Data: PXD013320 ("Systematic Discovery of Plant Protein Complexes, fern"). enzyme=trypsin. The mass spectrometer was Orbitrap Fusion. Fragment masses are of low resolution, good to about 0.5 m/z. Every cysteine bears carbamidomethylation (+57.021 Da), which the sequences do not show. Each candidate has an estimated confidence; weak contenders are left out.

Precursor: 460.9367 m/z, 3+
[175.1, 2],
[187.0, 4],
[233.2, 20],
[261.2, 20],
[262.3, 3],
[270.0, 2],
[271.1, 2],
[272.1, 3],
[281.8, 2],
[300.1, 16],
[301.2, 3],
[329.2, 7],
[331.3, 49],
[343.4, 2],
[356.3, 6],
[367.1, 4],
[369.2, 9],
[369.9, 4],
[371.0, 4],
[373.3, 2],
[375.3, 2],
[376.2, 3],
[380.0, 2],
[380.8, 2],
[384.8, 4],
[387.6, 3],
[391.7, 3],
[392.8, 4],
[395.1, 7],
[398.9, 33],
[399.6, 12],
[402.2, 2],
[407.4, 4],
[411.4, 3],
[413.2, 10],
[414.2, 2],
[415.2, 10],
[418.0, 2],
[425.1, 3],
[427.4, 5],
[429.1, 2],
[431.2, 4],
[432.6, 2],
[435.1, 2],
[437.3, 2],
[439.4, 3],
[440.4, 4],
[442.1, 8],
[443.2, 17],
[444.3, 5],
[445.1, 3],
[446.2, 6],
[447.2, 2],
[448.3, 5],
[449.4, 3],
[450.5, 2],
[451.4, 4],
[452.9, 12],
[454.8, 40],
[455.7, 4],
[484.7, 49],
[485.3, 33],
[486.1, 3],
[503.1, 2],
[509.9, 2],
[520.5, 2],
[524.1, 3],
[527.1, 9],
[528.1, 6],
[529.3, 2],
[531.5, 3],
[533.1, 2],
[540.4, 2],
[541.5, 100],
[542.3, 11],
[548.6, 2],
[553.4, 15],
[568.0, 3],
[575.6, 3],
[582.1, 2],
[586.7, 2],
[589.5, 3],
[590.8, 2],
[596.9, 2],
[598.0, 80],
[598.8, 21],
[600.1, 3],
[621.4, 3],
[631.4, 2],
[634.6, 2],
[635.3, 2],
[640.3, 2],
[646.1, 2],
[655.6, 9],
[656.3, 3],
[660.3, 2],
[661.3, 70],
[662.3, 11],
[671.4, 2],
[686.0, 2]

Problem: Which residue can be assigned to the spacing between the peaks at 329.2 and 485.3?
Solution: The interval measures 156.1 and matches arginine (R), residue mass 156.1.

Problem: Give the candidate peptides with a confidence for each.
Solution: ADILDAALLRPGR
Confidence: very high

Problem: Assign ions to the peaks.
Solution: 187.0 = b2, 300.1 = b3 or b6(2+), 329.2 = y3, 398.9 = y11(3+), 413.2 = b4, 414.2 = b4+i, 484.7 = y9(2+), 485.3 = y4, 527.1 = b10(2+), 541.5 = y10(2+), 598.0 = y11(2+), 655.6 = y12(2+)

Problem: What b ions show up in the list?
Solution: b2, b4 and b10.